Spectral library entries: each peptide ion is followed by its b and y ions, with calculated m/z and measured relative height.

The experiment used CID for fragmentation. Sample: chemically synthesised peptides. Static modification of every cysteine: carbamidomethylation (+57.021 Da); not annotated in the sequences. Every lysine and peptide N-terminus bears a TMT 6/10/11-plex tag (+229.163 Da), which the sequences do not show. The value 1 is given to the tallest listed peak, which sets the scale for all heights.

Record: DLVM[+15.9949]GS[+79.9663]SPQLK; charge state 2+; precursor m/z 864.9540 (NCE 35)
[801.503:1.00] "y5";
[714.471:0.42] "y4";
[557.350:0.32] "b3";
[376.276:0.30] "y1";
[345.197:0.20] "b1";
[458.281:0.17] "b2";
[1353.632:0.15] "b10";
[704.385:0.14] "b4";
[761.406:0.13] "b5";
[1384.711:0.11] "y10";
[489.360:0.09] "y2";
[1172.558:0.09] "y8";
[617.418:0.06] "y3";
[928.405:0.05] "b6";
[1025.523:0.04] "y7";
[1271.627:0.04] "y9";
[484.754:0.03] "y6^2";
[968.502:0.03] "y6";
[1240.548:0.03] "b9";
[636.317:0.02] "y9^2";
[513.265:0.01] "y7^2";
[586.783:0.01] "y8^2";
[692.859:0.01] "y10^2";
[1015.437:0.01] "b7";
[1112.490:0.01] "b8"

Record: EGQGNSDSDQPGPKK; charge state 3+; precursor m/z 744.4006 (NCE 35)
[1119.475:1.00] "b9";
[556.863:0.76] "y6^2";
[492.834:0.65] "y5^2";
[657.893:0.62] "y8^2";
[917.416:0.46] "b7";
[444.308:0.30] "y4^2";
[984.661:0.27] "y5";
[1247.534:0.22] "b10";
[715.357:0.19] "b5";
[887.608:0.16] "y4";
[376.276:0.14] "y1";
[544.293:0.14] "b3";
[830.586:0.14] "y3";
[928.463:0.14] "b14^2";
[936.994:0.14] "y14^2";
[601.314:0.11] "b4";
[359.213:0.08] "b1";
[415.797:0.08] "y3^2";
[733.534:0.08] "y2";
[802.389:0.08] "b6";
[844.454:0.08] "y12^2";
[416.234:0.05] "b2";
[614.377:0.05] "y7^2";
[758.922:0.05] "y10^2";
[815.944:0.05] "y11^2";
[1004.448:0.05] "b8";
[1112.719:0.05] "y6"

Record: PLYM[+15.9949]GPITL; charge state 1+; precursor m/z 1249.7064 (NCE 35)
[1118.612:1.00] "b8";
[603.370:0.89] "b3";
[750.406:0.56] "b4";
[1017.564:0.55] "b7";
[440.307:0.31] "b2";
[807.427:0.29] "b5";
[810.407:0.04] "y7";
[904.480:0.03] "b6";
[647.343:0.02] "y6";
[500.308:0.01] "y5"

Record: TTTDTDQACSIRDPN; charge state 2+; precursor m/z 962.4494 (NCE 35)
[847.896:1.00] "b13^2";
[864.415:0.29] "b6";
[648.340:0.21] "b4";
[1060.484:0.11] "y9";
[790.383:0.08] "b12^2";
[1276.559:0.08] "y11";
[896.423:0.07] "b14^2";
[932.425:0.06] "y8";
[701.358:0.03] "y6";
[861.388:0.03] "y7";
[992.473:0.03] "b7";
[533.313:0.02] "b3";
[749.388:0.02] "b5";
[797.344:0.02] "y14^2";
[1063.510:0.02] "b8";
[1223.541:0.02] "b9";
[331.218:0.01] "b1";
[501.242:0.01] "y4";
[588.259:0.01] "y10^2";
[1391.586:0.01] "y12";
[1423.657:0.01] "b11";
[1593.681:0.01] "y14"

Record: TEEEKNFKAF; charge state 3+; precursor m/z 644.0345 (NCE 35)
[589.303:1.00] "b3";
[595.327:0.77] "b6^2";
[606.879:0.51] "y6^2";
[735.922:0.40] "y8^2";
[671.400:0.39] "y7^2";
[800.443:0.25] "y9^2";
[594.381:0.21] "y3";
[718.346:0.19] "b4";
[460.260:0.15] "b2";
[538.305:0.15] "b5^2";
[855.493:0.13] "y5";
[741.450:0.11] "y4";
[668.861:0.07] "b7^2";
[331.218:0.05] "b1";
[847.490:0.02] "b8^2";
[1075.604:0.01] "b5";
[1189.646:0.01] "b6";
[1599.878:0.01] "y9"

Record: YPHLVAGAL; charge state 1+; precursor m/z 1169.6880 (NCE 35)
[839.498:1.00] "b5";
[1038.593:0.91] "b8";
[910.535:0.72] "b6";
[740.429:0.68] "b4";
[777.462:0.65] "y8";
[967.556:0.41] "b7";
[627.345:0.29] "b3";
[393.234:0.14] "b1";
[490.286:0.04] "b2";
[680.409:0.03] "y7";
[543.350:0.02] "y6"

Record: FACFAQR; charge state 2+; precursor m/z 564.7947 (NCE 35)
[826.412:1.00] "b5";
[752.351:0.79] "y6";
[755.375:0.79] "b4";
[954.471:0.75] "b6";
[608.306:0.53] "b3";
[376.679:0.50] "y6^2";
[377.239:0.48] "b1";
[681.314:0.41] "y5";
[175.119:0.25] "y1";
[448.276:0.23] "b2";
[521.283:0.17] "y4";
[374.215:0.11] "y3";
[303.178:0.04] "y2";
[341.160:0.03] "y5^2"

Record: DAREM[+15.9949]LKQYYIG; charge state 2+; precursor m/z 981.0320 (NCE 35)
[808.937:1.00] "y11^2";
[943.516:0.23] "b11^2";
[886.974:0.18] "b10^2";
[773.418:0.16] "y10^2";
[805.442:0.10] "b9^2";
[701.378:0.05] "b4";
[345.197:0.04] "b1";
[723.911:0.04] "b8^2";
[659.881:0.03] "b7^2";
[1000.567:0.03] "y6";
[572.335:0.01] "b3";
[848.413:0.01] "b5";
[1113.651:0.01] "y7";
[1616.867:0.01] "y11"

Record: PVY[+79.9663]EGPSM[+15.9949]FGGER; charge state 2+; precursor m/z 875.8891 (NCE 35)
[798.364:1.00] "b4";
[855.385:0.53] "b5";
[953.415:0.52] "y9";
[799.340:0.37] "y7";
[565.273:0.31] "y5";
[896.393:0.27] "y8";
[426.291:0.22] "b2";
[669.321:0.22] "b3";
[1576.659:0.22] "b12";
[1333.574:0.17] "b9";
[418.204:0.15] "y4";
[1082.457:0.13] "y10";
[1325.487:0.13] "y11";
[361.183:0.10] "y3";
[712.308:0.09] "y6";
[1186.505:0.09] "b8";
[304.162:0.05] "y2";
[400.174:0.05] "y7^2";
[952.438:0.05] "b6";
[1390.595:0.05] "b10";
[1039.470:0.04] "b7";
[1424.555:0.03] "y12";
[327.223:0.02] "b1";
[1447.617:0.02] "b11";
[356.658:0.01] "y6^2";
[541.732:0.01] "y10^2"